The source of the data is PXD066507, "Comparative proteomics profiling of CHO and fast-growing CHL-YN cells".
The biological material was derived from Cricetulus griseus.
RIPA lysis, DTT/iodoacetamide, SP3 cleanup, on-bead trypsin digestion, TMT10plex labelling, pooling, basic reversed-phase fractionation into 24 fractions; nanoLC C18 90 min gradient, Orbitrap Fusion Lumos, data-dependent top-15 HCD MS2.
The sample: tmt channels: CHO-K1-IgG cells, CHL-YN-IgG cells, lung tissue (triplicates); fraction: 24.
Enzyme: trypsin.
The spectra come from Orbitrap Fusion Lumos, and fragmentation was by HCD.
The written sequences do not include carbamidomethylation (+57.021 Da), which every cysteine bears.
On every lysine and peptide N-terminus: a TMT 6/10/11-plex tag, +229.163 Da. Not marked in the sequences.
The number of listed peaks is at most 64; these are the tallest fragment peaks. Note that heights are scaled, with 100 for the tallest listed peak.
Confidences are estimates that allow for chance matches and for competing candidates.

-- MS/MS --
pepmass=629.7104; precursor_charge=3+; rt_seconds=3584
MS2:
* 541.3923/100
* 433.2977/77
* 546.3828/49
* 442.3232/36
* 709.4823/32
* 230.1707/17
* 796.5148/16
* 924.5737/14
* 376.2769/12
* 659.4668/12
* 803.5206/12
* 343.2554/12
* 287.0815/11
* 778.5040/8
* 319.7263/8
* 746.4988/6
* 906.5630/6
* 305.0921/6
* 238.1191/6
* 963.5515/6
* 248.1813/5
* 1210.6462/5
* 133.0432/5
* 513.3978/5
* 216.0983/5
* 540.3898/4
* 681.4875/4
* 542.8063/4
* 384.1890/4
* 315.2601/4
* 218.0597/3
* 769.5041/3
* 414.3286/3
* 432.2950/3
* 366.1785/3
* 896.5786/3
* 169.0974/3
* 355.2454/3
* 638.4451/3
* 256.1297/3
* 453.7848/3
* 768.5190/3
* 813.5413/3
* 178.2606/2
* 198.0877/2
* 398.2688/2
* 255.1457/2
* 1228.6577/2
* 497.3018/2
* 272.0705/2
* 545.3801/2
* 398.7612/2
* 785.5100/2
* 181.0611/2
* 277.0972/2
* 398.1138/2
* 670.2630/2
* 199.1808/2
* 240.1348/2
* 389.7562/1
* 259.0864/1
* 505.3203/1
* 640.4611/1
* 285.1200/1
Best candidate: LVVPASQCGSLIGK 0.99
Mods: only the fixed ones; Elemental formula: C78[13C]8H149N19[15N]2O23S; Calculated mass: 1886.1065 Da; Explained intensity: 88%; Stretches of unproven order: none
Fragment matches: y1+ +K 376.2769, y2+ +G 433.2977, y3+ +I 546.3828, y4+ +L 659.4668, y5+ +S 746.4988, y6+ +G 803.5206, y7+ +C 963.5515, b1+ +L 343.2554, b2+ +V 442.3232, b3+ +V 541.3923, b4+ +P 638.4451, b5+ +A 709.4823, b6+ +S 796.5148, b7+ +Q 924.5737, b10+ +CGS 1228.6577, y6-H2O+ 785.5100, b6-H2O+ 778.5040, b7-H2O+ 906.5630, b10-H2O+ 1210.6462, a1+ 315.2601, a2+ 414.3286, a3+ 513.3978, a5+ 681.4875, a6+ 768.5190, a7+ 896.5786, internal PA 169.0974, internal SQ-H2O 198.0877, internal SQ 216.0983, internal CG 218.0597, internal PAS-H2O 238.1191, internal PAS 256.1297, internal CGS-H2O 287.0815, internal CGS 305.0921, internal PASQ 384.1890, imm. C(cam) 133.0432, cleaved tag 230.1707